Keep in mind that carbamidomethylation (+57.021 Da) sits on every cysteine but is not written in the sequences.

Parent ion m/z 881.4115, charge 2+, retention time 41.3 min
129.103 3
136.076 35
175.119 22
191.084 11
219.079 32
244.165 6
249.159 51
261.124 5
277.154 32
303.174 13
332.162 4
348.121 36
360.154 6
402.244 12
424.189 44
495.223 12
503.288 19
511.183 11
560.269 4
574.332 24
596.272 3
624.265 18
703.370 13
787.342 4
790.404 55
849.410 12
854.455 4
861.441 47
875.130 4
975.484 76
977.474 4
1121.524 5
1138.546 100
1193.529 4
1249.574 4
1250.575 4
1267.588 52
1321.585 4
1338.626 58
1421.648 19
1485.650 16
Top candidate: YIM(ox)AEYNASEATVQR [near certain]
Error: +2.6 ppm
Protein's organism: Nasonia vitripennis
Measured neutral mass: 1760.808 Da
Order taken from the database: Y1-I2
Fragment annotation:
136.08,imm Y
175.12,y(1)
191.08,int. M(ox)A-CO
219.08,int. M(ox)A
249.16,a(2)
261.12,int. IM(ox)
277.15,b(2)
303.17,y(2)
332.16,int. IM(ox)A
348.12,int. M(ox)AE
402.24,y(3)
424.19,b(3)
495.22,b(4)
503.29,y(4)
511.18,int. M(ox)AEY
560.27,b(5)-CH4SO
574.33,y(5)
596.27,a(5)
624.27,b(5)
703.37,y(6)
790.40,y(7)
849.41,prec-CH4SO²⁺
861.44,y(8)
975.48,y(9)
1121.52,y(10)-NH3
1138.55,y(10)
1249.57,y(11)-H2O
1250.58,y(11)-H2O iso1
1267.59,y(11)
1321.59,y(12)-NH3
1338.63,y(12)
1485.65,y(13)

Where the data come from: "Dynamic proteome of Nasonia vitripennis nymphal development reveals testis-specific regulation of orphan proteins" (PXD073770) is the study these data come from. Species sampled: Nasonia vitripennis. Digestion was done with trypsin. MS used: Q Exactive HF.